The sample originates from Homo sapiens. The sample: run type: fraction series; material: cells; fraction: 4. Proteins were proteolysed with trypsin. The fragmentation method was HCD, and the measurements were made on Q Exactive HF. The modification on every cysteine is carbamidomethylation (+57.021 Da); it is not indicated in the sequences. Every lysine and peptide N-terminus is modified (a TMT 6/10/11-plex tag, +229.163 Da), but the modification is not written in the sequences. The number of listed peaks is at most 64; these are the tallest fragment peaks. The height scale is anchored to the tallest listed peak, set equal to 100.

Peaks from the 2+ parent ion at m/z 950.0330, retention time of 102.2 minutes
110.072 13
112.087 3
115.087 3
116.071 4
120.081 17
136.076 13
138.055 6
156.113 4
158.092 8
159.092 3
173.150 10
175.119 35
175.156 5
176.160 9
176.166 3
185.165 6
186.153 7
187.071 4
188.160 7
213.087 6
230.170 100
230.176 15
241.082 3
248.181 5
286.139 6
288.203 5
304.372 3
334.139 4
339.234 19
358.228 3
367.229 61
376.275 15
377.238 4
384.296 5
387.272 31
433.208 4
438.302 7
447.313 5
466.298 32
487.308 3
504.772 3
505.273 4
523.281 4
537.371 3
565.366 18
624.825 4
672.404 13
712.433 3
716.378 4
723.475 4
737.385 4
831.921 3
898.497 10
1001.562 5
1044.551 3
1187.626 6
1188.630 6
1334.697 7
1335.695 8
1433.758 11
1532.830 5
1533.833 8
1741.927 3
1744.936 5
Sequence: HVVFGEVTEGLDVLR
Confidence: 0.99
Mods: only the fixed ones
Theoretical neutral mass: 1898.0465 Da
Backbone bonds with an ion: 9 of 14
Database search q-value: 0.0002
Taxon: Homo sapiens
Observed mass: 1898.051 Da
Labelled peaks:
mz,ion
175.119,y1
288.203,y2
387.272,y3
672.404,y6
1001.562,y9
1187.626,y11
1334.697,y12
1433.758,y13
1532.830,y14
367.229,b1
466.298,b2
565.366,b3
712.433,b4
898.497,b6
158.092,y1-NH3
339.234,a1
438.302,a2
537.371,a3
187.071,int. GE
286.139,int. GEV
334.139,int. FGE
433.208,int. VFGE
110.072,imm. H
112.087,imm. R-NH3
120.081,imm. F
230.170,intact tag
1188.630,y11 M+1
1335.695,y12 M+1
1533.833,y14 M+1